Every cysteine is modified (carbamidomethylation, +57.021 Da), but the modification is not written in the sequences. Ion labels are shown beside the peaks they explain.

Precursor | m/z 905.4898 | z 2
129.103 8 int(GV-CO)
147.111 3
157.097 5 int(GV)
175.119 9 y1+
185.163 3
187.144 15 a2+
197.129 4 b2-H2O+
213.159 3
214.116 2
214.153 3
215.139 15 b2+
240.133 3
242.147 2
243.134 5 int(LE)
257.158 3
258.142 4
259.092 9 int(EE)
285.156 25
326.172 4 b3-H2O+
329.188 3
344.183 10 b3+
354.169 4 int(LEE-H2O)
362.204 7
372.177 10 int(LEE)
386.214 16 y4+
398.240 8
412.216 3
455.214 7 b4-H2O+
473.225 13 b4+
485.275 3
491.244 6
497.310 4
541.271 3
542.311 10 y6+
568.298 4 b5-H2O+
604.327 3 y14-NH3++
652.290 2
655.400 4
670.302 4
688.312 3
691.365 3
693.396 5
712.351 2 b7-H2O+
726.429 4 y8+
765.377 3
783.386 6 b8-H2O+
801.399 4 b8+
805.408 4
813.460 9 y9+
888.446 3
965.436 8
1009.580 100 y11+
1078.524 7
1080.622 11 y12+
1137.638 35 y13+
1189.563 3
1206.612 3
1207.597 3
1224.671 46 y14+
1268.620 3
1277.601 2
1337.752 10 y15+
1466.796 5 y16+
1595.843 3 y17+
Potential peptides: {"TLEELSGAPVSAIGVGPGR": "very strong, 99%"}
Calculated monoisotopic mass: 1808.9632 Da | Precursor error: +1.0 ppm | Explained intensity: 72% | Bond coverage: 12 of 18 | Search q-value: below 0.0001 | Protein: Adenylosuccinate synthetase (purA, Q0RBA3) | Taxon: Frankia alni | Residues the ladder does not order: T1-L2, P9-V10, A12-I13, G14-V15, G16-G18

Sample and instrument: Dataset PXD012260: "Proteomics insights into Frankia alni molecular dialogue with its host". Species of origin: Frankia alni ACN14a. Conditions of this sample: strain: ACN14a. Proteins were proteolysed with trypsin. The mass spectrometer used for acquisition was Q Exactive.